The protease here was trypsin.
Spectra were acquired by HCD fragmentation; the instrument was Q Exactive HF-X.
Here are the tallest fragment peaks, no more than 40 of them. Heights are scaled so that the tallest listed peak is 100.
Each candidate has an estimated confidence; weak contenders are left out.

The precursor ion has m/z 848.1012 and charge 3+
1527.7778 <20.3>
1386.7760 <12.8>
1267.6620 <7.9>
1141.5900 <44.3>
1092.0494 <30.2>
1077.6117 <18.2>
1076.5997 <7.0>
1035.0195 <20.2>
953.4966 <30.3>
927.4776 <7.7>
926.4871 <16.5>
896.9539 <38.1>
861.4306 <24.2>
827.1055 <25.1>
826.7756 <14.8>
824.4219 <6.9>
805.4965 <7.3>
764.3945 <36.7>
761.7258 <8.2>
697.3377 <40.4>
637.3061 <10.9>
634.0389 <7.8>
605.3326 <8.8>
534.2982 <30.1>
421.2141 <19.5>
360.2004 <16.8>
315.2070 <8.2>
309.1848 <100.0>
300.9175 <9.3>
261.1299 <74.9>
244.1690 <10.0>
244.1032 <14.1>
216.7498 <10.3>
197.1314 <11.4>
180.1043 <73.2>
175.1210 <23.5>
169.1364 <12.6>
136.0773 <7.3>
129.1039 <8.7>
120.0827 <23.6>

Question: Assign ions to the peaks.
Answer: 175.1210 y1 +R, 697.3377 y5, 926.4871 y7 +TK, 1267.6620 y10 +QNV, 1527.7778 y12 +PY, 764.3945 y12++, 861.4306 y14++ +GH, 896.9539 y15++ +A, 953.4966 y16++ +L, 1035.0195 y17++ +Y, 1092.0494 y18++ +N, 1141.5900 y19++ +V, 261.1299 b2 +LM(ox), 360.2004 b3 +V, 637.3061 b5 +NY, 824.4219 y13-NH3++, 197.1314 b2-CH4SO, 120.0827 imm(F), 136.0773 imm(Y)

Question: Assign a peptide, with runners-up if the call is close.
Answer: LM(ox)VNYLAGHPYQNVTKPFYDR
Probability correct: 99%
Also possible: none